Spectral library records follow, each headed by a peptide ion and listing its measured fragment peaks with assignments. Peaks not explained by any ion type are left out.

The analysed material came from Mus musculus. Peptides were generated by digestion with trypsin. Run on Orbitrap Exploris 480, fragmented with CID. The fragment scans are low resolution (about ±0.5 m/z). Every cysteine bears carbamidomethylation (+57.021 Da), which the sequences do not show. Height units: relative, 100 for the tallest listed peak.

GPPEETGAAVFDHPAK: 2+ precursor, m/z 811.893
315.17 20 y3
452.12 9 y4
567.36 9 y5
593.22 13 b6-H2O
714.33 38 y6
735.12 32 y14²⁺
739.41 11 b8
783.36 9 y15²⁺
802.70 100 p-H2O²⁺
884.52 28 y8
885.64 15 y8 iso1
891.44 12 b10-H2O
955.55 18 y9
1012.55 26 y10
1013.74 11 y10 iso1
1113.75 25 y11
1171.61 26 b12
1242.83 12 y12
1308.72 24 b13
1309.87 15 b13 iso1
1371.77 10 y13
1468.81 24 y14
1469.76 17 y14 iso1
Match confidence: near certain, 99%